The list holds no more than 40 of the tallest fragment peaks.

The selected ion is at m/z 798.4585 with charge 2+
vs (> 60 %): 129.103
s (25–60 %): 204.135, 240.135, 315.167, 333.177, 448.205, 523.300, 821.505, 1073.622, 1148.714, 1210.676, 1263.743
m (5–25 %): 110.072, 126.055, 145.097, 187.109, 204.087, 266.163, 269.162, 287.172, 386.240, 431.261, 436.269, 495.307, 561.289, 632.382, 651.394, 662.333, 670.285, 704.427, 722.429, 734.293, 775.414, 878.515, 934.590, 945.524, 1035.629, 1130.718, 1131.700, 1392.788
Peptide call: SKAVHKAVLTIDEKG - firm, 98%
PTMs: none
Chemical formula: C70H122N20O22
Monoisotopic mass: 1594.9043 Da
Intensity explained: 75%
Observed mass: 1594.902 Da
Fragment assignments: 110.072 imm. H; 187.109 y2-NH3; 204.135 y2; 266.163 internal HK; 269.162 b3-H2O; 287.172 b3; 315.167 y3-H2O; 333.177 y3; 386.240 b4; 436.269 internal KAVH; 448.205 y4; 495.307 a5; 523.300 b5; 561.289 y5; 632.382 b12²⁺; 651.394 b6; 662.333 y6; 704.427 b7-H2O; 722.429 b7; 775.414 y7; 821.505 b8; 934.590 b9; 945.524 y9; 1035.629 b10; 1073.622 y10; 1131.700 b11-NH3; 1148.714 b11; 1210.676 y11; 1263.743 b12; 1392.788 b13

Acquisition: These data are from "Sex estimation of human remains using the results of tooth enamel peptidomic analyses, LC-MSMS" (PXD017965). Species: Homo sapiens. Which protease was used? None; the peptides were measured undigested. Data acquired on Q Exactive.